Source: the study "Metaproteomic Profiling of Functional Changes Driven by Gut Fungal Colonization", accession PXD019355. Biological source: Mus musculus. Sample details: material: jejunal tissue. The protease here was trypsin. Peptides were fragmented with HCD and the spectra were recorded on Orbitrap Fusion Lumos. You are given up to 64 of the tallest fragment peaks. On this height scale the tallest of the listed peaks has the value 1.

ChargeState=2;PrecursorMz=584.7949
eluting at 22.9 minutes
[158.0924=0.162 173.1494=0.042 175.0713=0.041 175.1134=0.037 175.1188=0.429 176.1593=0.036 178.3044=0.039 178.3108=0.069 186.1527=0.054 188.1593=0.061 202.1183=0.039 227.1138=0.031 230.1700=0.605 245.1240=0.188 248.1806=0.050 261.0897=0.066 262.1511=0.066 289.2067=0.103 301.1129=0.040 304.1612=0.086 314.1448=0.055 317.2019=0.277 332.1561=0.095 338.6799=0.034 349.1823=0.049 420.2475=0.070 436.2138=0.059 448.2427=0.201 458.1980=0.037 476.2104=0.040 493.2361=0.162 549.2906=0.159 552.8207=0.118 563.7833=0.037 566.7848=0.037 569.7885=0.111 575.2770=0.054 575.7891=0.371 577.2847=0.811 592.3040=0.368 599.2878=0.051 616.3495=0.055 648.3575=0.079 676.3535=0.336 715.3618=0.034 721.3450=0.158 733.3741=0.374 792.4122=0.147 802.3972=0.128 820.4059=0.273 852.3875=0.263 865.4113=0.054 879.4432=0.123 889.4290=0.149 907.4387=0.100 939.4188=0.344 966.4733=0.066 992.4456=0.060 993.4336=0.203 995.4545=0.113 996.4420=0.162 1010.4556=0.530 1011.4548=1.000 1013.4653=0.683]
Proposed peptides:
#1 [+229.1629]-SMEVGSSSR (99%)
Elemental formula: C43[13C]4H82N13[15N]O18S
Share of listed intensity explained: 60%
Bond coverage: 8 of 8
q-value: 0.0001
Organism: Mus musculus
Peak assignments:
ion	m/z
b_3+	577.2847
cleaved tag	230.1700
y_1+	175.1188
b_5+	733.3741
prec-H2O++	575.7891
y_6+	592.3040
b_4+	676.3535
b_1+	317.2019
b_6+	820.4059
y_8+	852.3875
b_2+	448.2427
y_2-NH3+	245.1240
y_1-NH3+	158.0924
y_5+	493.2361
a_3+	549.2906
y_7+	721.3450
b_7-H2O+	889.4290
a_6+	792.4122
b_6-H2O+	802.3972
a_7+	879.4432
a_1+	289.2067
b_7+	907.4387
y_3-NH3+	332.1561
a_4+	648.3575
a_2+	420.2475
y_2+	262.1511
int. ME	261.0897
y_4+	436.2138
y_6-NH3+	575.2770
y_3+	349.1823
int. SS	175.0713
y_5-NH3+	476.2104
b_5-H2O+	715.3618